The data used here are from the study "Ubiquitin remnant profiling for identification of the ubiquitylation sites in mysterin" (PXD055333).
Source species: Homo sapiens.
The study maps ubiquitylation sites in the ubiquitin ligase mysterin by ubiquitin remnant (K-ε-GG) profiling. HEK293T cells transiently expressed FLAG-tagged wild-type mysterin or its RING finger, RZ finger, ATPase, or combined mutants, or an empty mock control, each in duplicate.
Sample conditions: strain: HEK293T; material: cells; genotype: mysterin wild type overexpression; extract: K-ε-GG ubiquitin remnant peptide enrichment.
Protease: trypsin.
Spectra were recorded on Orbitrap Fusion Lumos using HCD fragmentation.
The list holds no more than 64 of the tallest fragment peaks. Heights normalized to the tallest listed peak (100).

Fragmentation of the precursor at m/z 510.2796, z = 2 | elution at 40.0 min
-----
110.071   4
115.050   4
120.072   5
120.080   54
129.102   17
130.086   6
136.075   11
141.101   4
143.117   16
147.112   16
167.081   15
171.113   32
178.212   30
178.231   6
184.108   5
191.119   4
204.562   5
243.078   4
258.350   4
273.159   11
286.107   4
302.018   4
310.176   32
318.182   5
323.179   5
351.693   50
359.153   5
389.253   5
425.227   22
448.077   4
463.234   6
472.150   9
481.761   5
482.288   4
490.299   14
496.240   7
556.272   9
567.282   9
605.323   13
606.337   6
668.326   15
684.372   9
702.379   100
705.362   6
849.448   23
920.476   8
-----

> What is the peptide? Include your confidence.
1) VAFPDTK(+114.04)K: confident

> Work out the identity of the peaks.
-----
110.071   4 none
115.050   4 none
120.072   5 none
120.080   54 Imm-F
129.102   17 y1-H2O
130.086   6 y1-NH3
136.075   11 none
141.101   4 none
143.117   16 a2
147.112   16 y1
167.081   15 none
171.113   32 b2
178.212   30 none
178.231   6 none
184.108   5 none
191.119   4 none
204.562   5 none
243.078   4 none
258.350   4 none
273.159   11 none
286.107   4 none
302.018   4 none
310.176   32 none
318.182   5 b3
323.179   5 none
351.693   50 y5^2+
359.153   5 none
389.253   5 y2
425.227   22 y6^2+
448.077   4 none
463.234   6 none
472.150   9 none
481.761   5 none
482.288   4 none
490.299   14 y3
496.240   7 none
556.272   9 int PDTK(+114.04)
567.282   9 none
605.323   13 y4
606.337   6 none
668.326   15 none
684.372   9 y5-H2O
702.379   100 y5
705.362   6 none
849.448   23 y6
920.476   8 y7
-----

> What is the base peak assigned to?
m/z: 702.379 | Ion: y5 | Description: the last 5 residues (PDTKK), charge 1+

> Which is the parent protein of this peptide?
Alpha/beta hydrolase domain-containing protein 17A (ABHD17A, Q96GS6), residues 220 to 227 (other genes whose proteins hold it: 1).

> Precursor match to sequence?
The calculated value is m/z 510.2796, and the resulting error is -0.1 ppm.

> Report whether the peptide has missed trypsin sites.
Missed sites: 0.